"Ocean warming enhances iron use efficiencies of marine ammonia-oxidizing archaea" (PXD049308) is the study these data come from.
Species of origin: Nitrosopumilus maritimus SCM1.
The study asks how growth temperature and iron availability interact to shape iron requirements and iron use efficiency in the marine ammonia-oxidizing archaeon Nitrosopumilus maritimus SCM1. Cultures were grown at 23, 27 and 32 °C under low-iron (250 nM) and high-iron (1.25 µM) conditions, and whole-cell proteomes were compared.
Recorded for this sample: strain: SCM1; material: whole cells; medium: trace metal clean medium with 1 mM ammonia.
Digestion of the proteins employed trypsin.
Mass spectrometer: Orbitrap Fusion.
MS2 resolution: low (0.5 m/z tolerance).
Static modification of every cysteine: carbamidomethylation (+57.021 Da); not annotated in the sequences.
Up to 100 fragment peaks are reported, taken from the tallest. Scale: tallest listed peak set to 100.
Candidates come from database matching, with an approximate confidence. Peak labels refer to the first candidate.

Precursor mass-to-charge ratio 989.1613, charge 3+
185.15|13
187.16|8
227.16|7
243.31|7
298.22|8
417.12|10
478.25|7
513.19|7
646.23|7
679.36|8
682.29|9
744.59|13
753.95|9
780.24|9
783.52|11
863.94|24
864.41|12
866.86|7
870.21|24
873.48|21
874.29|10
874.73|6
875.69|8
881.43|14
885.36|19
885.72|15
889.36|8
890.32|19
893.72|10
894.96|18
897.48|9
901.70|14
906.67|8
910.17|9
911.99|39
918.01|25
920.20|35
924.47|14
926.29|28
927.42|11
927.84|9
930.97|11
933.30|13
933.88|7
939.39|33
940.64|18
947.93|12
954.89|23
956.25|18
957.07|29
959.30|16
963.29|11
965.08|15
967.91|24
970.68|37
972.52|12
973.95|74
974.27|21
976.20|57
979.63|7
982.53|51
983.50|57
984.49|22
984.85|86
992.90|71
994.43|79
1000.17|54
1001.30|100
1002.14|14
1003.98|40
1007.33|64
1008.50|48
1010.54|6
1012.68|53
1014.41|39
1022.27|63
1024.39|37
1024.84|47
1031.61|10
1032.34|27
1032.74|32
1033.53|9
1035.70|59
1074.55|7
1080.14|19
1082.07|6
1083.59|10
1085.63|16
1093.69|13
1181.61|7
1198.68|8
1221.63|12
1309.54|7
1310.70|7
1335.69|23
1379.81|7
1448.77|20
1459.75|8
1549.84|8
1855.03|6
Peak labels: 873.48 (y_8), 972.52 (y_9), 1085.63 (y_10), 1198.68 (y_11), 906.67 (y_17(2+)), 890.32 (y_24(3+)), 927.84 (y_25(3+)), 185.15 (b_2), 298.22 (b_3), 513.19 (b_5), 1181.61 (y_11-NH3), 897.48 (y_17-H2O(2+)), 875.69 (b_16-H2O(2+)), 983.50 (precursor-H2O(3+)), 874.29 (y_8 iso1)
Proposed peptide: LALTNSEFDYGVDDLNILVGNFVGDHK (prob. 90%)
Mods: none
Chemical formula: C133H201N33O44
Precursor mass error: +3.9 ppm
Intensity explained: 9%
Cleavages seen: 8 of 26
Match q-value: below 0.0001
Protein: NAD-dependent epimerase/dehydratase (Nmar_0084, A9A123)
Residues: 240-266
Species: Nitrosopumilus maritimus
Neutral mass: 2964.462 Da
Residues whose order the peaks leave open: L1-A2, T4-N5, S6-Y10, G11-N16, G20-K27